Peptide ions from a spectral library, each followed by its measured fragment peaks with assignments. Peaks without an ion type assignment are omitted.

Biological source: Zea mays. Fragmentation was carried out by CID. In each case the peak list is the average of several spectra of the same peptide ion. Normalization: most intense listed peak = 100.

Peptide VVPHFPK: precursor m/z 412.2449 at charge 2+
199.1412 <2> b2
207.1232 <2> int PH-28
235.1148 <61> int PH
244.1625 <11> y2
257.1380 <5> int HF-28
285.1294 <14> int HF
313.1700 <21> y5^2+
334.1821 <5> int VPH
335.1804 <2> int VPH M+1
373.2115 <2> y3-18
391.2250 <43> y3
481.2508 <5> int VPHF
528.2844 <30> y4
580.3146 <3> b5
625.3382 <100> y5
724.4002 <14> y6
ID confidence: 98%

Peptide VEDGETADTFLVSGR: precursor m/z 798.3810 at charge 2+
319.1652 <68> y3
344.1388 <23> b3
401.1599 <20> b4
403.1375 <16> int DGET
418.2340 <47> y4
431.1332 <20> int EDGE
502.2060 <21> a5
530.2008 <48> b5
531.3142 <51> y5
613.2379 <23> b6-18
631.2473 <46> b6
678.3830 <41> y6
684.3117 <20> y13^2+
702.2835 <30> b7
779.4294 <58> y7
789.3637 <57> precursor-18^2+
817.3087 <26> b8
894.4545 <100> y8
918.3578 <15> b9
965.4928 <86> y9
1047.4146 <13> b10-18
1065.4161 <13> b10
1066.5383 <97> y10
1178.5059 <14> b11
1195.5754 <14> y11
1252.6031 <23> y12
1367.6282 <34> y13
ID confidence: 99%

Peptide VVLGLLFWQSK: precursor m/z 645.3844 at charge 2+
334.1446 <9> int FW
344.1858 <11> y3-18
362.1964 <11> y3
369.2395 <7> b4
383.2621 <18> int VLGL
397.2791 <11> int LGLL
454.3308 <8> a5
462.2056 <8> int FWQ
482.3259 <18> b5
548.2724 <57> y4
560.3109 <7> int LLFW
595.4100 <10> b6
678.3199 <6> y5-17
695.3399 <100> y5
808.4207 <92> y6
921.5105 <26> y7
978.5252 <96> y8
1074.5930 <6> y9-17
1091.6119 <83> y9
1190.6775 <8> y10
1191.6890 <10> y10 M+1
ID confidence: 99%

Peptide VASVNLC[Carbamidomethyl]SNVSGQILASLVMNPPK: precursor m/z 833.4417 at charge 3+
341.2113 <64> y3
455.2536 <24> y4
584.3321 <27> b6
586.2913 <45> y5
685.3574 <67> y6
744.3572 <19> b7
798.4427 <37> y7
885.4733 <89> y8
945.4300 <31> b9
956.5098 <100> y9
1044.5022 <43> b10
1069.5928 <73> y10
1182.6727 <18> y11
1316.6097 <16> b13
ID confidence: 99%